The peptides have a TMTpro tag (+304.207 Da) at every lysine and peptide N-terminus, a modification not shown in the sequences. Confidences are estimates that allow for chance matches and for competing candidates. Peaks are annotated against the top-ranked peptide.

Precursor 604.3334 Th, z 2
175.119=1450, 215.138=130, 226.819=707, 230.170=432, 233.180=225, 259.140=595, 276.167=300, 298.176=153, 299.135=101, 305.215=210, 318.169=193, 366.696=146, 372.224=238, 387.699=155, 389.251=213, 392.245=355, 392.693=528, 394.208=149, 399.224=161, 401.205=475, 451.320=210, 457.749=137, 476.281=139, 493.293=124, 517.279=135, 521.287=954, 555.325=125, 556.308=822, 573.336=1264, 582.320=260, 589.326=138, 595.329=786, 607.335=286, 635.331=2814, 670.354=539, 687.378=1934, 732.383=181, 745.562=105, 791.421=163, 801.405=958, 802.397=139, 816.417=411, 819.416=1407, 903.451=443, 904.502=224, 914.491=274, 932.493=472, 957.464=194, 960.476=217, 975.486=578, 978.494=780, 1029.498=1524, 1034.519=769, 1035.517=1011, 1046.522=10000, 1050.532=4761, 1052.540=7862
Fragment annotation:
635.331,b3+
687.378,y6+
175.119,y1+
819.416,b5+
573.336,y5+
801.405,b5-H2O+
521.287,b2+
556.308,y5-NH3+
595.329,parent-H2O++
259.140,y2-NH3+
670.354,y6-NH3+
932.493,b6+
816.417,y7+
392.245,b1+
276.167,y2+
607.335,a3+
914.491,b6-H2O+
372.224,y3-NH3+
904.502,a6+
389.251,y3+
305.215,whole tag
732.383,b4+
791.421,a5+
399.224,internal-PSIT
298.176,internal-PSI
802.397,b5-NH3+
476.281,y4+
555.325,y5-H2O+
493.293,a2+
299.135,internal-NPS
Assignment: SENPSITR
Confidence: 99%
Alternatives: n/a
PTMs: only the fixed ones | Chemical formula: C44[13C]7H87N13[15N]2O18 | Calculated monoisotopic mass: 1206.6529 Da | Intensity explained: 36% | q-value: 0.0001

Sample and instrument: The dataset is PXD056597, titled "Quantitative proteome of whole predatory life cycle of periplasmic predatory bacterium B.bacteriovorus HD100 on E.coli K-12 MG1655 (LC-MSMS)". The sample is from Bdellovibrio bacteriovorus HD100. Experimental condition: strain: HD100 and K-12 MG1655; material: cell pellet; genotype: wild type; medium: Ca/HEPES buffer. Digestion protease: trypsin. The measurements were made on Orbitrap Fusion Lumos.